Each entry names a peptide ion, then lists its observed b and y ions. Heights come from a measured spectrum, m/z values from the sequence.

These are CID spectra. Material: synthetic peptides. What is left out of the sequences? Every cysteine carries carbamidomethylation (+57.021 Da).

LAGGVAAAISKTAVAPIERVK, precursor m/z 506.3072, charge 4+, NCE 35
147.113 1 y1
185.128 3 b2
201.645 1 y3++
215.475 1 y5+++
242.150 1 b3
246.181 1 y2
247.825 1 y6+++
266.166 1 y4++
271.504 1 y7+++
299.171 1 b4
328.206 1 y9+++
361.889 1 y10+++
371.235 2 y6++
398.240 1 b5
402.282 1 y3
404.587 1 y11+++
406.753 1 y7++
433.598 1 y12+++
456.287 1 y8++
469.277 1 b6
470.285 1 b11++
471.293 1 y13+++
491.806 4 y9++
494.972 2 y14+++
518.651 1 y15+++
520.809 1 b12++
531.325 1 y4
540.314 1 b7
542.330 9 y10++
556.327 1 b13++
575.352 2 y17+++
593.016 1 b19+++
594.360 4 y18+++
606.377 1 y11++
611.351 1 b8
613.367 100 y19+++
626.039 1 b20+++
637.046 23 y20+++
641.380 1 b15++
644.409 1 y5
649.893 1 y12++
689.906 1 b16++
706.435 1 y13++
724.435 1 b9
741.462 2 y6
746.448 1 b17++
777.472 1 y15++
811.467 1 b10
812.499 1 y7
812.991 1 y16++
862.525 1 y17++
889.020 1 b19++
911.567 1 y8
919.547 1 y19++
939.562 1 b11
1040.610 1 b12
1111.647 1 b13
1281.753 1 b15

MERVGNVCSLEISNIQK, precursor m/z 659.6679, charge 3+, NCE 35
209.099 1 b3++
261.090 3 b2
275.171 9 y2
287.144 1 b5++
295.169 1 y5++
344.166 1 b6++
351.711 5 y6++
388.255 10 y3
393.700 4 b7++
416.232 2 y7++
417.191 3 b3
472.774 5 y8++
473.715 11 b8++
502.298 44 y4
516.260 9 b4
516.290 9 y9++
517.231 10 b9++
573.773 39 b10++
589.330 72 y5
596.306 11 y10++
638.295 87 b11++
645.840 7 y11++
687.324 9 b6
694.837 23 b12++
702.414 62 y6
731.372 2 y13++
738.353 47 b13++
786.393 14 b7
795.374 12 b14++
831.457 67 y7
851.916 32 b15++
858.957 1 y15++
915.945 100 b16++
923.478 4 y16++
944.541 9 y8
946.423 9 b8
1031.573 19 y9
1033.455 8 b9
1146.539 5 b10
1191.604 3 y10
1275.582 2 b11
1388.666 1 b12

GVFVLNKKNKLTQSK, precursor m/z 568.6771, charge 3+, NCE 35
232.129 1 y4++
234.145 1 y2
304.166 9 b3
352.719 1 y6++
362.203 1 y3
403.234 3 b4
409.740 4 y7++
443.779 1 b8++
463.251 6 y4
473.788 3 y8++
500.801 2 b9++
516.318 1 b5
537.835 5 y9++
564.848 1 b10++
576.335 7 y5
594.857 11 y10++
621.390 4 b11++
630.361 1 b6
651.399 33 y11++
671.914 1 b12++
700.933 25 y12++
704.430 4 y6
735.943 3 b13++
758.456 1 b7
774.467 100 y13++
779.459 10 b14++
818.473 5 y7
886.551 3 b8
946.568 2 y8
1000.594 1 b9
1074.663 1 y9
1128.689 1 b10
1188.706 1 y10
1241.773 1 b11
1301.790 1 y11

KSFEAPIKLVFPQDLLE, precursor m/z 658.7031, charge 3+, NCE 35
216.134 1 b2
261.145 4 y2
282.145 1 b5++
330.671 1 b6++
363.203 1 b3
374.229 1 y3
387.213 1 b7++
451.261 1 b8++
489.255 1 y4
492.245 1 b4
507.803 1 b9++
557.337 16 b10++
563.282 3 b5
601.345 1 y10++
617.314 1 y5
630.871 23 b11++
679.398 1 b12++
706.413 1 y12++
714.367 9 y6
741.932 1 y13++
743.427 2 b13++
773.419 2 b7
800.940 15 b14++
857.482 73 b15++
861.435 11 y7
901.514 1 b8
914.024 100 b16++
923.503 1 y16++
960.504 1 y8
1014.598 1 b9
1073.588 2 y9
1113.667 1 b10
1201.683 1 y10
1411.820 1 y12

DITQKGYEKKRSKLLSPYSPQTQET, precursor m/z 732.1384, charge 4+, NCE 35
229.118 1 b2
249.108 7 y2
322.174 1 b6++
330.166 2 b3
355.185 1 b9+++
377.167 5 y3
458.225 1 b4
468.227 1 b8++
478.214 9 y4
521.626 1 b13+++
532.275 1 b9++
559.321 1 b14+++
586.320 3 b5
596.322 1 b10++
606.273 4 y5
707.383 11 y18+++
712.732 100 b18+++
717.889 2 b12++
746.388 1 y13++
774.094 15 b20+++
780.745 5 y20+++
781.936 2 b13++
789.904 1 y14++
790.358 13 y7
806.404 2 b7
823.443 7 y21+++
866.129 2 y22+++
867.955 2 y15++
899.812 17 y23+++
932.002 6 y16++
935.447 8 b8
938.536 50 b16++
953.421 1 y8
996.050 1 y17++
1050.474 3 y9
1060.571 1 y18++
1063.542 1 b9
1068.594 9 b18++
1112.110 17 b19++
1137.506 1 y10
1170.613 1 y20++
1191.637 1 b10
1224.666 1 b21++
1275.190 1 b22++
1347.738 1 b11
1363.674 1 y12
1491.769 1 y13
1562.865 1 b13

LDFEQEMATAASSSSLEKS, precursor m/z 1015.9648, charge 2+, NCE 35
363.187 5 y3
376.187 2 b3
448.222 1 y9++
476.271 6 y4
505.229 5 b4
534.264 2 y11++
563.304 13 y5
569.783 1 y12++
633.288 9 b5
635.303 1 y13++
650.336 16 y6
737.368 29 y7
762.330 17 b6
824.400 88 y8
828.375 3 y16++
893.371 33 b7
895.437 100 y9
901.909 7 y17++
959.423 9 y18++
963.443 11 b18++
964.408 55 b8
966.474 66 y10
1065.456 17 b9
1067.521 77 y11
1136.493 26 b10
1138.559 62 y12
1207.530 29 b11
1269.599 36 y13
1294.562 11 b12
1381.594 5 b13
1398.642 19 y14
1468.626 2 b14
1526.700 13 y15
1555.658 2 b15
1655.743 2 y16
1668.742 4 b16
1797.785 12 b17
1802.811 1 y17

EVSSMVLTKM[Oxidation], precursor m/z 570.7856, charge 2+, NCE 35
166.053 19 y1
229.118 8 b2
294.148 31 y2
304.178 1 y5++
316.150 1 b3
369.698 1 y6++
395.196 53 y3
403.182 3 b4
413.214 1 y7++
456.730 13 y8++
488.263 5 b9++
506.264 5 y9++
508.280 100 y4
534.223 9 b5
607.348 45 y5
633.291 15 b6
738.389 12 y6
746.375 15 b7
825.421 10 y7
847.423 20 b8
912.453 37 y8
975.518 87 b9
1011.521 1 y9